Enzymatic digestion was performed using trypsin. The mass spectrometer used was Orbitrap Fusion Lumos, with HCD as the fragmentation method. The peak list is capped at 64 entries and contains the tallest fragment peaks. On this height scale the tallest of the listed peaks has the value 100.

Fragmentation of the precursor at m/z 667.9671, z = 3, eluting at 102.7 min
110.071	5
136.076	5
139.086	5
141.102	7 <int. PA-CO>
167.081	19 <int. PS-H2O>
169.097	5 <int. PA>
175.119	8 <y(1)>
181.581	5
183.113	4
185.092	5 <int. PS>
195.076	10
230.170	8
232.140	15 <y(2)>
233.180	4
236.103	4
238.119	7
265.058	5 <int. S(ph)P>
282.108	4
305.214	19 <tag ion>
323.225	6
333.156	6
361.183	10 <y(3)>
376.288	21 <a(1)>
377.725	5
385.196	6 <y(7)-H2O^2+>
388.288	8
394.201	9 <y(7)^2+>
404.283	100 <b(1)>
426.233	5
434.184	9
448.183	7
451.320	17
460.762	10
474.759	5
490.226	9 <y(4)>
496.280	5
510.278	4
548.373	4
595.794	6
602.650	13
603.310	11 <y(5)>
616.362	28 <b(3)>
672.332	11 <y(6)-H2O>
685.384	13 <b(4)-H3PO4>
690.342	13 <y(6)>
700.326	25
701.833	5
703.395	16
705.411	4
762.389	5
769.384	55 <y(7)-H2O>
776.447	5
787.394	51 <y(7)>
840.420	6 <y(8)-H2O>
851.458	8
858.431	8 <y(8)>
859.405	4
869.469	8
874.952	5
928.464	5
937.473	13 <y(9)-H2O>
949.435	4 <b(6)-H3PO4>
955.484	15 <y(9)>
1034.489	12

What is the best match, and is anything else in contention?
{"(tmtpro)-VPDS(ph)PS(ph)PAPSLEEGR": "probable"}

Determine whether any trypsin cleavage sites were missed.
No missed sites.

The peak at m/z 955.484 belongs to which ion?
The ion y(9) accounts for m/z 955.484: the last 9 residues (PAPSLEEGR), charge 1+.